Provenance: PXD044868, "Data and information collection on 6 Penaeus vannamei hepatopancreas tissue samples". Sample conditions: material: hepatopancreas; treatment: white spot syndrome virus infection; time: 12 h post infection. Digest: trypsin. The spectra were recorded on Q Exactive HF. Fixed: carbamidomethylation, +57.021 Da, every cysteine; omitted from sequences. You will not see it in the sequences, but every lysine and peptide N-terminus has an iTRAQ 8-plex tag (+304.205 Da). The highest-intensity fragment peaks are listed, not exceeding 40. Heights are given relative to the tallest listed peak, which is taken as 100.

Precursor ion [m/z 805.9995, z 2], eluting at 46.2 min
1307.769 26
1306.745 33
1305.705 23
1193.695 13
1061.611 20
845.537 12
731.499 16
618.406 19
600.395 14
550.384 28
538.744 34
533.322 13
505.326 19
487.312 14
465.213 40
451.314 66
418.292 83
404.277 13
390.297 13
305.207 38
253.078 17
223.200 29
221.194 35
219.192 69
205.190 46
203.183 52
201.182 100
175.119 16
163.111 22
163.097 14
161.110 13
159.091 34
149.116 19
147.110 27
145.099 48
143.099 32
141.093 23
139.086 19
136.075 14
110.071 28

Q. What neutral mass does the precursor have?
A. 1609.984 Da, from (m/z − 1.00728) × 2.

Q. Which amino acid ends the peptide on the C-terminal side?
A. Lysine (K)

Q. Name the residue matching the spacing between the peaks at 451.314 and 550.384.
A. With a residue mass of 99.068, valine (V) matches the gap of 99.070.

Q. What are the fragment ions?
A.
* 451.31 = y1
* 550.38 = y2
* 1193.70 = y8
* 418.29 = b1
* 505.33 = b2
* 618.41 = b3
* 731.50 = b4
* 845.54 = b5
* 1061.61 = b7
* 487.31 = b2-18
* 600.40 = b3-18
* 390.30 = a1

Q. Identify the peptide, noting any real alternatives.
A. LSLLNTDVK
How sure: 99%

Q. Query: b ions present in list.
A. b1, b2, b3, b4, b5 and b7.

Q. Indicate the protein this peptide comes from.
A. Xylose isomerase (C7M84_007987, A0A3R7PJ76), residues 465 to 473.

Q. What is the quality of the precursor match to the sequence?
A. The mass error is -1.2 ppm, as the calculated m/z is 806.0005.